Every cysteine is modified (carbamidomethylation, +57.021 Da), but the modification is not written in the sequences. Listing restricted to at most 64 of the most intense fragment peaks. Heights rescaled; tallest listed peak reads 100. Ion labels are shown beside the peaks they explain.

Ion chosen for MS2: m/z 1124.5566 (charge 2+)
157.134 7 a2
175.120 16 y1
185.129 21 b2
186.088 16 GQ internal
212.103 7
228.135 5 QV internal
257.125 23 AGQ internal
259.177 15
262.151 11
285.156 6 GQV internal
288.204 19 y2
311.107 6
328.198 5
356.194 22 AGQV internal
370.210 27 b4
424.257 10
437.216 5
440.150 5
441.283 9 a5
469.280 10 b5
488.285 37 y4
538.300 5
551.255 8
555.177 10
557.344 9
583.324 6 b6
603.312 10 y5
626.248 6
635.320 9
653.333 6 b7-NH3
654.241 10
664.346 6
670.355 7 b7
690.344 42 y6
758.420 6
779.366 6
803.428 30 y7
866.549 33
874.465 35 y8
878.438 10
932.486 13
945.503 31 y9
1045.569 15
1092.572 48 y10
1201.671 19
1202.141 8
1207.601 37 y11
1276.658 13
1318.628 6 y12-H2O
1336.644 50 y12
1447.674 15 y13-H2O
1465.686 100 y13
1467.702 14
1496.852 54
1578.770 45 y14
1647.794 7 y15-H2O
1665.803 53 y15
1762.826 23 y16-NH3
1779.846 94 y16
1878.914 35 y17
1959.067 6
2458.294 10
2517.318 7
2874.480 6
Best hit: IAGQVNSIEEDFAALSDAELR 99%
PTMs: none; Formula: C96H154N26O36; Monoisotopic mass: 2247.1019 Da; Error: -1.4 ppm; Share of listed intensity explained: 72%; Bonds covered: 17 of 20; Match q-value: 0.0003; From protein: Protein translocase subunit SecA (secA, A0ABY3Z7G9); Organism: Streptomyces rimosus; Order not shown by the fragments: I1-A2, G3-Q4, A18-E19

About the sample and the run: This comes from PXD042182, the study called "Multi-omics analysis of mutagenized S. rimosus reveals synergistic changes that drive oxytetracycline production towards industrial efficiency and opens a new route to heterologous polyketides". Species sampled: Streptomyces rimosus subsp. rimosus. Recorded for this sample: material: cells. Proteolysis: trypsin. Spectra were acquired on Q Exactive HF. Fragment peaks have been charge-reduced to 1+ wherever their charge could be determined.